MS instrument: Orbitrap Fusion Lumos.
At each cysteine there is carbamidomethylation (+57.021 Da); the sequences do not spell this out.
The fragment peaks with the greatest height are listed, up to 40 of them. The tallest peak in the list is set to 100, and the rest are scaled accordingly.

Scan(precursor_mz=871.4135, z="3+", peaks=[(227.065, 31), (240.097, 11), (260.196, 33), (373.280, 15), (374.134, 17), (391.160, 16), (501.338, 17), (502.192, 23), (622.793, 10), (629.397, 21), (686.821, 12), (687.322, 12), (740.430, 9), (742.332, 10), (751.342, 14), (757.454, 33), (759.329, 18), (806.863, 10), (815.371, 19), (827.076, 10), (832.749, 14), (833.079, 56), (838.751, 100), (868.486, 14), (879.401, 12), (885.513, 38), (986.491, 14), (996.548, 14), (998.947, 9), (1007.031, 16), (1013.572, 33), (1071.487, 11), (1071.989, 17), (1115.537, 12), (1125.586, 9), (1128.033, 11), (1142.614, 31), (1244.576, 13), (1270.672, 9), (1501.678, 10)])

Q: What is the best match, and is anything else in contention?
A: (+42.01)-S(+79.97)DFQKEKVEEQEQQQQQIIK (confident, 99%)

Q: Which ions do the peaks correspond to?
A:
b2-98	227.065
y2	260.196
y3	373.280
b3-98	374.134
DFQ internal	391.160
y4	501.338
b4-98	502.192
b10-98^2	622.793
y5	629.397
b11-98^2	686.821
b11-98^2 M+1	687.322
y6-17	740.430
b12-98^2	751.342
y6	757.454
b6-98	759.329
b13-98^2	815.371
p-98^3	838.751
y7-17	868.486
b14-98^2	879.401
y7	885.513
b8-98	986.491
y8-17	996.548
y16^2	1007.031
y8	1013.572
b17-98^2	1071.487
b17-98^2 M+1	1071.989
b9-98	1115.537
y9-17	1125.586
b18-98^2	1128.033
y9	1142.614
b10-98	1244.576
y10	1270.672
b12-98	1501.678